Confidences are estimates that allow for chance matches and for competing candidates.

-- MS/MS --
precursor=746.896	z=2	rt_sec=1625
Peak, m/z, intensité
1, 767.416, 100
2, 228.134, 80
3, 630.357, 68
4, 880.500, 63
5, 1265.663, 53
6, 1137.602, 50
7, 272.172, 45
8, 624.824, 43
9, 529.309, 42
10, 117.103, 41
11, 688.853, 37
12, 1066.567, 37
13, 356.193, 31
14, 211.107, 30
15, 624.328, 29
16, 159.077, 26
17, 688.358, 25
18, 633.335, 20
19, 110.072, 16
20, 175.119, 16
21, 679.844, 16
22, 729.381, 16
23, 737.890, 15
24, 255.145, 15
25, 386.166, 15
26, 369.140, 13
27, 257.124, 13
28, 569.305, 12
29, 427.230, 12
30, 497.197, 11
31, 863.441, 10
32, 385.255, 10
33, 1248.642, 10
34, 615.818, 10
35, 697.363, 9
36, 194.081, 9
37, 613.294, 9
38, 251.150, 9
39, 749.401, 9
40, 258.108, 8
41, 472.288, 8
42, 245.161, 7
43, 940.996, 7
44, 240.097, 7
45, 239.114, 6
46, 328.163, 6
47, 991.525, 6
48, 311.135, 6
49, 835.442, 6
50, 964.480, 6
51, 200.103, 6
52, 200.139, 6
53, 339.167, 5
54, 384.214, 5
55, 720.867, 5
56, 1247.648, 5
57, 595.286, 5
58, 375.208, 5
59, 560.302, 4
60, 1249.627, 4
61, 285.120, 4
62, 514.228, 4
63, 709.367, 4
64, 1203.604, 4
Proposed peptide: VQQAE[Carbamidomethyl]LHTGSLPR
Estimated confidence: 0.90
Not ruled out: none close
PTMs: carbamidomethylation on E5
Chemical formula: C63H105N21O21
Explained intensity: 87%
Backbone bonds with an ion: 12 of 12
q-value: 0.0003
From protein: Acetyl-CoA carboxylase 1 (ACACA, Q13085)
Location: 826-838
Measured neutral mass: 1491.777 Da
Stretches of unproven order: none
Peak annotations:
* 110.072 = imm(H)
* 159.077 = int TG
* 175.119 = y1
* 200.103 = int QA
* 200.139 = a2
* 211.107 = b2-NH3
* 228.134 = b2
* 239.114 = int HT
* 240.097 = int AE[Carbamidomethyl]-H2O
* 251.150 = int LH
* 255.145 = y2-NH3
* 257.124 = int QQ
* 258.108 = int AE[Carbamidomethyl]
* 272.172 = y2
* 328.163 = int QQA
* 339.167 = b3-NH3
* 356.193 = b3
* 375.208 = y7-H2O++
* 384.214 = y7++
* 385.255 = y3
* 386.166 = int QAE[Carbamidomethyl]
* 427.230 = b4
* 472.288 = y4
* 514.228 = int QQAE[Carbamidomethyl]
* 529.309 = y5
* 560.302 = y10-H2O++
* 569.305 = y10++
* 595.286 = b5-H2O
* 613.294 = b5
* 624.328 = y11-H2O++
* 624.824 = y11-NH3++
* 630.357 = y6
* 633.335 = y11++
* 688.358 = y12-H2O++
* 688.853 = y12-NH3++
* 697.363 = y12++
* 737.890 = precursor-H2O++
* 749.401 = y7-H2O
* 767.416 = y7
* 835.442 = a7
* 863.441 = b7
* 880.500 = y8
* 964.480 = b8
* 1066.567 = y9
* 1137.602 = y10
* 1203.604 = b11-H2O
* 1247.648 = y11-H2O
* 1248.642 = y11-NH3
* 1265.663 = y11

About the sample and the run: In terms of species, the sample is from Homo sapiens. Sample conditions: strain: HepG2; material: cells; genotype: overexpression of Flag/SBP-tagged PHF2; extract: streptavidin affinity pull-down; treatment: bait: Flag/SBP-PHF2. Digestion: trypsin. Spectra were recorded on Q Exactive using HCD fragmentation.